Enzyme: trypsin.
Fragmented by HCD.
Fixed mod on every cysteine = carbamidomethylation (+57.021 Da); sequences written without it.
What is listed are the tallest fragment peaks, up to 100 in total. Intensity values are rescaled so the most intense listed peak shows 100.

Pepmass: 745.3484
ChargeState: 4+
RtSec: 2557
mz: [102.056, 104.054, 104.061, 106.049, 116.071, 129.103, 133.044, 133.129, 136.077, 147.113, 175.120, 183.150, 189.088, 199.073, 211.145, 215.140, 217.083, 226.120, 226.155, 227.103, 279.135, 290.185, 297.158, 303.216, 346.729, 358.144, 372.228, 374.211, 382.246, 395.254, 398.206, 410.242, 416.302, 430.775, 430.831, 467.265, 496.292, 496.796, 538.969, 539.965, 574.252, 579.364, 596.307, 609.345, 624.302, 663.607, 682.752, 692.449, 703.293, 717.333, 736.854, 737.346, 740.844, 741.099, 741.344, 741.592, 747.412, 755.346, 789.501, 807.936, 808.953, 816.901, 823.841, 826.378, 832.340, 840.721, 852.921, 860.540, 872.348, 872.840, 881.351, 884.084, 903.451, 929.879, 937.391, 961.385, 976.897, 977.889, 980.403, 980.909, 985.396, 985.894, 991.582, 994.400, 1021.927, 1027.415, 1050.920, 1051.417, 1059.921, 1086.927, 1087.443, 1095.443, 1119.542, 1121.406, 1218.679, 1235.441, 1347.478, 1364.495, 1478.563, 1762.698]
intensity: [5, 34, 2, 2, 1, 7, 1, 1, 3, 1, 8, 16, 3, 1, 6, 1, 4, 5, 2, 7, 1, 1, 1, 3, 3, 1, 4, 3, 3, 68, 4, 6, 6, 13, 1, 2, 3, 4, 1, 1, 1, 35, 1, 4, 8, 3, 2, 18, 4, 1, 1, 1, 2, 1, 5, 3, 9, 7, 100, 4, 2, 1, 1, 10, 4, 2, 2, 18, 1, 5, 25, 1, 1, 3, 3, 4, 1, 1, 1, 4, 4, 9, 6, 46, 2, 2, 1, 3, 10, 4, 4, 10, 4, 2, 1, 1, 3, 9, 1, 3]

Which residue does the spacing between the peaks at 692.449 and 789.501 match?
Observed 97.052, residue mass 97.053, matched to proline (P).

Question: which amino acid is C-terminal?
R = arginine.

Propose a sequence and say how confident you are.
DTNKDEEECNEPKGDPEMAPIYLKR
Match confidence: firm, 99%

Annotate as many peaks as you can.
175.120 -> y(1), 303.216 -> y(2), 416.302 -> y(3), 579.364 -> y(4), 290.185 -> y(4)++, 692.449 -> y(5), 346.729 -> y(5)++, 789.501 -> y(6), 395.254 -> y(6)++, 860.540 -> y(7), 430.775 -> y(7)++, 991.582 -> y(8), 496.292 -> y(8)++, 374.211 -> y(9)+++, 609.345 -> y(10)++, 807.936 -> y(14)++, 538.969 -> y(14)+++, 840.721 -> y(21)+++, 217.083 -> b(2), 574.252 -> b(5), 703.293 -> b(6), 832.340 -> b(7), 961.385 -> b(8), 1121.406 -> b(9), 1235.441 -> b(10), 1364.495 -> b(11), 682.752 -> b(11)++, 823.841 -> b(14)++, 881.351 -> b(15)++, 929.879 -> b(16)++, 994.400 -> b(17)++, 1059.921 -> b(18)++, 1095.443 -> b(19)++, 199.073 -> b(2)-H2O, 1347.478 -> b(11)-NH3, 872.348 -> b(15)-H2O++, 872.840 -> b(15)-NH3++, 985.396 -> b(17)-H2O++, 985.894 -> b(17)-NH3++, 1050.920 -> b(18)-H2O++, 1051.417 -> b(18)-NH3++, 1086.927 -> b(19)-NH3++, 189.088 -> a(2), 740.844 -> precursor-H2O++++, 741.099 -> precursor-NH3++++, 183.150 -> int PI-CO, 211.145 -> int PI, 226.155 -> int PK, 227.103 -> int EP, 358.144 -> int PEM, 398.206 -> int PKGD, 624.302 -> int PKGDPE, 102.056 -> immonium E, 104.054 -> immonium M, 133.044 -> immonium C(cam), 136.077 -> immonium Y, 496.796 -> y(8)++ 13C, 741.344 -> precursor-NH3++++ 13C, 741.592 -> precursor-NH3++++ 13C2

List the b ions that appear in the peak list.
b2, b5, b6, b7, b8, b9, b10, b11, b14, b15, b16, b17, b18 and b19.

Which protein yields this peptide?
E3 ubiquitin-protein ligase HECTD1 (HECTD1, Q9ULT8), residues 499 to 523.

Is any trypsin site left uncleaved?
The count is 3, after K4, K13 and K24.